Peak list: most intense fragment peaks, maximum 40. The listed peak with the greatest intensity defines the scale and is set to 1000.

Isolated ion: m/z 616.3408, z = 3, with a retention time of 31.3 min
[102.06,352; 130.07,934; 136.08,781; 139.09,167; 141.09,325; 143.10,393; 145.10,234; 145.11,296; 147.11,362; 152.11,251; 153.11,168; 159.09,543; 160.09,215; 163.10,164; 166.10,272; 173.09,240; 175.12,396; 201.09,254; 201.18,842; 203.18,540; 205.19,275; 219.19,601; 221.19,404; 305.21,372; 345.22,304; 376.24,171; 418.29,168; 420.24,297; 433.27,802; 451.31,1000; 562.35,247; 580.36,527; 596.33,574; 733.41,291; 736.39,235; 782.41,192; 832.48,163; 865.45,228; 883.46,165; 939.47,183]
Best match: [+304.2054]-QYWTAEALEK[+304.2054]
Probability: 99%
PTMs: an iTRAQ 8-plex tag on the N-terminus and an iTRAQ 8-plex tag on K10; Elemental formula: C71[13C]14H131N19[15N]2O24; Theoretical neutral mass: 1846.0086 Da; Bonds covered: 6 of 9; Protein match: Isovaleryl-CoA dehydrogenase (MAE_22970, B0JGB4); Residues: 6-15; Species: Microcystis aeruginosa; Observed mass: 1846.001 Da; Order not fixed by the main ion series: A5-L8
Fragment annotation: 451.31 -> y1 | 580.36 -> y2 | 433.27 -> b1 | 596.33 -> b2 | 782.41 -> b3 | 883.46 -> b4 | 562.35 -> y2-H2O | 865.45 -> b4-H2O | 102.06 -> immonium E | 136.08 -> immonium Y | 159.09 -> immonium W | 305.21 -> cleaved tag

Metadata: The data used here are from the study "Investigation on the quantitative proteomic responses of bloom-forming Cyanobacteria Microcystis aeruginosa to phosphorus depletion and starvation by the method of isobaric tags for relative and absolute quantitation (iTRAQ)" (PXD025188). The biological source of the sample is Microcystis aeruginosa. Sample details: strain: FACHB-905; material: cells; medium: BG-11 with varied phosphorus; time: 7 days; mixed conditions: phosphorus 5.4 mg/L (2 replicates), 0.054 mg/L (3 replicates), 0 mg/L (3 replicates); fraction: SCX fraction 7. The proteins had been digested by trypsin. Note that the data were acquired on Q Exactive HF with HCD fragmentation.